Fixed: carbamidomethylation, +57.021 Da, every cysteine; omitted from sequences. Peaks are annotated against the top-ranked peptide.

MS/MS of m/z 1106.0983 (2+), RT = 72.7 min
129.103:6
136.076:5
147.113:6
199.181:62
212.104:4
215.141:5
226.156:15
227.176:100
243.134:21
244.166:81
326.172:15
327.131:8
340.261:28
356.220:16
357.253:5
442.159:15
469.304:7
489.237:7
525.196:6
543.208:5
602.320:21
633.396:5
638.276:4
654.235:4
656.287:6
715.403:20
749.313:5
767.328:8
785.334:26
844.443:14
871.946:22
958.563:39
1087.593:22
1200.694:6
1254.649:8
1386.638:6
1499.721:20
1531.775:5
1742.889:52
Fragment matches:
  147.11 y1 +K
  244.17 y2 +P
  357.25 y3 +I
  633.40 y5 +YL
  958.56 y8 +PVE
  1087.59 y9 +E
  1200.69 y10 +I
  1531.78 y13 +DDT
  1742.89 y15 +PN
  871.95 y15++
  227.18 b2 +II
  340.26 b3 +I
  469.30 b4 +E
  129.10 y1-H2O
  226.16 y2-H2O
  199.18 a2
  212.10 internal PN
  215.14 internal TI
  243.13 internal IE
  326.17 internal EPV
  327.13 internal PND
  356.22 internal IIE
  442.16 internal PNDD
  489.24 internal PVEY
  543.21 internal PNDDT
  602.32 internal PVEYL
  656.29 internal PNDDTI
  715.40 internal PVEYLI
  136.08 imm. Y
Sequence: IIIEPNDDTIEPVEYLIPK
Confidence: 0.99
Runners-up: none in contention
Modified residues: none
Monoisotopic mass: 2210.1722 Da
Share of listed intensity explained: 86%
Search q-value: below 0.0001
From protein: DNA-directed RNA polymerase subunit beta' (rpoC, Q57CP9)
Species: Brucella abortus

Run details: The biological material was derived from Brucella abortus. The sample: strain: 104-M; material: cells. The proteins underwent trypsin digestion. Acquisition was done on Q Exactive.